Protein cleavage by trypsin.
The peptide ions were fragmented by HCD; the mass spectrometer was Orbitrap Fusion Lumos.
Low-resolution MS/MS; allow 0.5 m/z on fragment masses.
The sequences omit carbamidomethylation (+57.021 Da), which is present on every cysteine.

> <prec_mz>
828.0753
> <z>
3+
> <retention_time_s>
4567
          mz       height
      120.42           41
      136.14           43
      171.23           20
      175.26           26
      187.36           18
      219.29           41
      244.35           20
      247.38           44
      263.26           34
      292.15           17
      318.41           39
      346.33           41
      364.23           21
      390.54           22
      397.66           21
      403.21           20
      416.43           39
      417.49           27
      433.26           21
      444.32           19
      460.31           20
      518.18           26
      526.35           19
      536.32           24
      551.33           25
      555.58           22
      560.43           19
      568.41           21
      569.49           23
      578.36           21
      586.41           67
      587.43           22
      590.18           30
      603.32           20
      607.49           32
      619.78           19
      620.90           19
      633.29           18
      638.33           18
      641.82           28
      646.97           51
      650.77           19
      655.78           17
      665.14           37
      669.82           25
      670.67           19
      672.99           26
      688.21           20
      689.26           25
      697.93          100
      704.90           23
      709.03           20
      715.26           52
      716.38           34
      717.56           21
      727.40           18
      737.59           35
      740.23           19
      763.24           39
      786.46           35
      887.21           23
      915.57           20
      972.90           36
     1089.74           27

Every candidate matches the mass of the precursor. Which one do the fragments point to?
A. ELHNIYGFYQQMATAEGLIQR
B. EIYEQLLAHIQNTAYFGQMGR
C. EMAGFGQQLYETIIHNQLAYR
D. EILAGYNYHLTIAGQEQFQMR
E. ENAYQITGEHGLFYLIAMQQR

Pick A, ELHNIYGFYQQMATAEGLIQR. For the b and y ions, the match counts are 14 for A, 2 for B, 3 for C, 6 for D and 5 for E.

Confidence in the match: 0.99
Peak assignments:
y5: 586.41
imm Y: 136.14
b12^2+: 763.24
y3: 416.43
y7: 786.46
b5: 607.49
y10: 1089.74
y1: 175.26
y5-17 or b9^2+: 569.49
y5 M+1: 587.43